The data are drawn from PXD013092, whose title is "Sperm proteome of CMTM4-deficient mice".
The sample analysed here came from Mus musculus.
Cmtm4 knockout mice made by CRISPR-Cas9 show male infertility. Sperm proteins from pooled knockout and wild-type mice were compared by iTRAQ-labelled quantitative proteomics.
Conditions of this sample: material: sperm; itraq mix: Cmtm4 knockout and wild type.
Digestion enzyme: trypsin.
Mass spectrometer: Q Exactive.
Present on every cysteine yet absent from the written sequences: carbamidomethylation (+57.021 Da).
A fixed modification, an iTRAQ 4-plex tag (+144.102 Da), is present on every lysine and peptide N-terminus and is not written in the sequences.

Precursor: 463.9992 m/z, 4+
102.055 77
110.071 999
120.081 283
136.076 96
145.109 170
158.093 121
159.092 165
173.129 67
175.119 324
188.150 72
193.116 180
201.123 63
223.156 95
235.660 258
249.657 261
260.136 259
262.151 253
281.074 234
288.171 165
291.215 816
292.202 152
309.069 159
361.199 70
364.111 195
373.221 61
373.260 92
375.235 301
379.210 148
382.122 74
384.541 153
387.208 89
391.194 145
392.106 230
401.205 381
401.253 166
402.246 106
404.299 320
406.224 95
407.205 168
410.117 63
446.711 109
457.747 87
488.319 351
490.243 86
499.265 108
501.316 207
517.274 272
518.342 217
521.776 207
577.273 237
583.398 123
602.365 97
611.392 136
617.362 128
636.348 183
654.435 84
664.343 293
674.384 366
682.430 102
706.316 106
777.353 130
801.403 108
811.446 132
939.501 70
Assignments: 110.071 -> Imm-H, 401.205 -> b6++, 674.384 -> y6, 488.319 -> y4, 175.119 -> y1, 375.235 -> y3, 664.343 -> b5, 120.081 -> Imm-F, 517.274 -> b4, 235.660 -> y4-H2O++, 521.776 -> b8++, 636.348 -> a5, 145.109 -> intact tag, 379.210 -> int HIQ, 811.446 -> y7, 617.362 -> y5, 158.093 -> y1-NH3, 801.403 -> b6, 499.265 -> b4-H2O, 406.224 -> y7++, 457.747 -> b7++, 102.055 -> Imm-E, 939.501 -> y8, 173.129 -> int LS-CO, 201.123 -> int LS, 373.221 -> b2
Interpretation: VESGFHIQHGELSLR (near certain)
PTMs: only the fixed ones
Calculated mass: 1851.9713 Da
Backbone bonds with an ion: 11 of 14
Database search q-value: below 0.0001
Protein's organism: Mus musculus
Observed mass: 1851.968 Da
Order not shown by the fragments: V1-E2, S3-G4, S13-L14